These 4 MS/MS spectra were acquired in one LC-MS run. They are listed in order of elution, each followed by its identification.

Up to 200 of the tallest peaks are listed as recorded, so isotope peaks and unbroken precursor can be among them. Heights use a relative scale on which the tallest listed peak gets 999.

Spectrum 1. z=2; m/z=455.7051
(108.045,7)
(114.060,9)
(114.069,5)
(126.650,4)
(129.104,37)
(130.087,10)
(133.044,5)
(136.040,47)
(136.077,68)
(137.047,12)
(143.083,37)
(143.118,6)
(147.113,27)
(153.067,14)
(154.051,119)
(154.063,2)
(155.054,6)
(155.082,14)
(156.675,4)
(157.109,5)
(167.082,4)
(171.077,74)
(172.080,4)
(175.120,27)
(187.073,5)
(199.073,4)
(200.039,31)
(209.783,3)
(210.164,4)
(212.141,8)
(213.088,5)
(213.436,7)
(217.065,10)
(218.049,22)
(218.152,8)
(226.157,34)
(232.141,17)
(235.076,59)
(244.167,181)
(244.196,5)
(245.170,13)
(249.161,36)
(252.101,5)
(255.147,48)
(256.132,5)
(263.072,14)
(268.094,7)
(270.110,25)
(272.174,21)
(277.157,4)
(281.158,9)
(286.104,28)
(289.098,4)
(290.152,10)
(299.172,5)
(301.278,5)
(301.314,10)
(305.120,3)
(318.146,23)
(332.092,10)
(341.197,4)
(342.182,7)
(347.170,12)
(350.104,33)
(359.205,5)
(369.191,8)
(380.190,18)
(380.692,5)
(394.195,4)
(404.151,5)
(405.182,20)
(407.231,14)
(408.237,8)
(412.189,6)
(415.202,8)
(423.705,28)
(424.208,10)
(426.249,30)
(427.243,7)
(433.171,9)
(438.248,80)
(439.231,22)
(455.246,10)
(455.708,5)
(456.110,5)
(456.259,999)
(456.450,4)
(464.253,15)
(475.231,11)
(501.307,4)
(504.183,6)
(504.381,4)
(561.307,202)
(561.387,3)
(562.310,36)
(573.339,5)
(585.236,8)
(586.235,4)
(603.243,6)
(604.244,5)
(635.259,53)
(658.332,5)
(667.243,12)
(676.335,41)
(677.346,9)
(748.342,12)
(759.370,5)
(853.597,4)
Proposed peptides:
1) SM[Oxidation]DPGYPK - 99%
Mods: oxidation on M2
Intensity explained: 36%
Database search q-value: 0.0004
Species: Homo sapiens
Peak assignments:
- y1+, 147.113
- y2+, 244.167
- y3+, 407.231
- y4+, 464.253
- y5+, 561.307
- y5++, 281.158
- y6+, 676.335
- y7++, 412.189
- b2+, 235.076
- b3+, 350.104
- b5+, 504.183
- b6+, 667.243
- y1-H2O+, 129.104
- y1-NH3+, 130.087
- y2-H2O+, 226.157
- y7-CH4SO+, 759.370
- y7-CH4SO++, 380.190
- b2-CH4SO+, 171.077
- b2-H2O+, 217.065
- b3-CH4SO+, 286.104
- b3-H2O+, 332.092
- b6-CH4SO+, 603.243
- parent-CH4SO++, 423.705
- parent++, 455.708
- DPG internal, 270.110
- PGY internal, 318.146
- PGYP internal, 415.202
- DPGY internal, 433.171
- imm(Y), 136.077
- b2-CH4SO+ iso1, 172.080
- y2+ iso1, 245.170
- y7-CH4SO++ iso1, 380.692
- y3+ iso1, 408.237
- parent-CH4SO++ iso1, 424.208
- y5+ iso1, 562.310
- b6-CH4SO+ iso1, 604.244

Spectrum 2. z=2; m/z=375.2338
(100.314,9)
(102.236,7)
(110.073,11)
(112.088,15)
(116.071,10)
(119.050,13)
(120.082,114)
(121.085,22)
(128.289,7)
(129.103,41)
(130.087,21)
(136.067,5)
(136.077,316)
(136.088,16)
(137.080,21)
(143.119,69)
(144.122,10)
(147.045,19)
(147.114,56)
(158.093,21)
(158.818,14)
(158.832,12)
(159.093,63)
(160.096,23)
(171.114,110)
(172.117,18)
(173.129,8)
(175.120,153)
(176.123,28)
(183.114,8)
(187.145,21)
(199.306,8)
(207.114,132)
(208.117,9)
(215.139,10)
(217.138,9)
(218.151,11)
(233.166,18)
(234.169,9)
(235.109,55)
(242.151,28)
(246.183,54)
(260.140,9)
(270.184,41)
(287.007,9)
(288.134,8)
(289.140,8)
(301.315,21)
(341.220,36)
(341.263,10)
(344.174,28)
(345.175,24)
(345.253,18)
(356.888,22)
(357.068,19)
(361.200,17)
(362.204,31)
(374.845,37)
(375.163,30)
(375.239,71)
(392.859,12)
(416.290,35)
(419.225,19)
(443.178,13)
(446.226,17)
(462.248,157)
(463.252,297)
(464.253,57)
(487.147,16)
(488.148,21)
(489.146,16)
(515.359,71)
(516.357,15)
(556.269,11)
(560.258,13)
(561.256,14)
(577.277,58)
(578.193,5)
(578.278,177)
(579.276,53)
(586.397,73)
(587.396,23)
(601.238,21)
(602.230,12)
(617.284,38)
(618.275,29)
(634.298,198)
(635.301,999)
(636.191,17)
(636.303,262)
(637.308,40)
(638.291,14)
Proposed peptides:
1) LGVAYVK - 90%
Mods: none
Intensity explained: 16%
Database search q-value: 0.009
Species: Homo sapiens
Peak assignments:
- y1+, 147.114
- y2+, 246.183
- b2+, 171.114
- b3+, 270.184
- b4+, 341.220
- y1-H2O+, 129.103
- y1-NH3+, 130.087
- a2+, 143.119
- imm(Y), 136.077
- imm(Y) iso1, 137.080
- a2+ iso1, 144.122
- b2+ iso1, 172.117

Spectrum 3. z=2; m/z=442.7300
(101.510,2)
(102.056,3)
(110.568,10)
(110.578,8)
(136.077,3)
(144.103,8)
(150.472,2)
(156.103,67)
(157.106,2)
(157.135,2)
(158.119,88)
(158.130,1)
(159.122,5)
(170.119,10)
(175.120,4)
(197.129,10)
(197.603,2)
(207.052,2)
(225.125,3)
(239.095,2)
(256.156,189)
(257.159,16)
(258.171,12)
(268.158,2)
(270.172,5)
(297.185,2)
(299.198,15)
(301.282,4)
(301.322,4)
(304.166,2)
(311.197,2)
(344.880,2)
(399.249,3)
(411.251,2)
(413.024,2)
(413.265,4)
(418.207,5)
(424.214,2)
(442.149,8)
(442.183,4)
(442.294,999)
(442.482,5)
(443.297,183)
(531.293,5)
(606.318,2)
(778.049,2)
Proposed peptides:
1) [Gln->pyro-Glu]-QLELNER - 90%
Mods: cyclisation to pyroglutamate on the N-terminus
Intensity explained: 2%
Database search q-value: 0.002
Species: Homo sapiens
Peak assignments:
- y1+, 175.120
- y2+, 304.166
- y3+, 418.207
- y4+, 531.293
- b2+, 225.125
- a2+, 197.129
- imm(E), 102.056

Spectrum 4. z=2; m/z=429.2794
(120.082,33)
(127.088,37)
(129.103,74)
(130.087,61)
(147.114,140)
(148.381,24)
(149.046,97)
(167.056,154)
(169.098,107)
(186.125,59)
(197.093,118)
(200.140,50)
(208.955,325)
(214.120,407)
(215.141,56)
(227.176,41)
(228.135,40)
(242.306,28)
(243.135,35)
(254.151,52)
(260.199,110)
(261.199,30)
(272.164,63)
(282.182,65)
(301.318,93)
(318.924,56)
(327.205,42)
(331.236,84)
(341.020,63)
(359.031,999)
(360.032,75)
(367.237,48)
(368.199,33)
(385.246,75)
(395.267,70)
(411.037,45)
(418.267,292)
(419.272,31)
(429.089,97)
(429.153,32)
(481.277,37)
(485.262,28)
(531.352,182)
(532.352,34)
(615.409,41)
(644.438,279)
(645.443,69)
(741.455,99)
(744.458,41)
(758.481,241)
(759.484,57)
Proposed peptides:
1) VNLLSAIK - 99%
Mods: none
Intensity explained: 50%
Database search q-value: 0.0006
Species: Homo sapiens
Peak assignments:
- y1+, 147.114
- y2+, 260.199
- y3+, 331.236
- y4+, 418.267
- y5+, 531.352
- y6+, 644.438
- y7+, 758.481
- b2+, 214.120
- b3+, 327.205
- y1-H2O+, 129.103
- y1-NH3+, 130.087
- y7-NH3+, 741.455
- b2-NH3+, 197.093
- a2+, 186.125
- NL-CO internal, 200.140
- LL internal, 227.176
- NL internal, 228.135
- LSA-H2O internal, 254.151
- LSA internal, 272.164
- LLSA internal, 385.246
- y4+ iso1, 419.272
- y5+ iso1, 532.352
- y6+ iso1, 645.443
- y7+ iso1, 759.484

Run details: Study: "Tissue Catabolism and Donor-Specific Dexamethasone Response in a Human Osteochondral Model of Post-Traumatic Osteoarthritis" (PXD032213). Species: Homo sapiens. Pooled culture medium (50 µL) and cartilage tissue digested with trypsin; nanoLC (EASY-nLC 1000, PepMap C18 25 cm) coupled to Q Exactive HF-X, DDA, label-free top-3 peptide quantification in Proteome Discoverer. Proteolysis: trypsin. Which instrument and fragmentation? Q Exactive HF-X and HCD.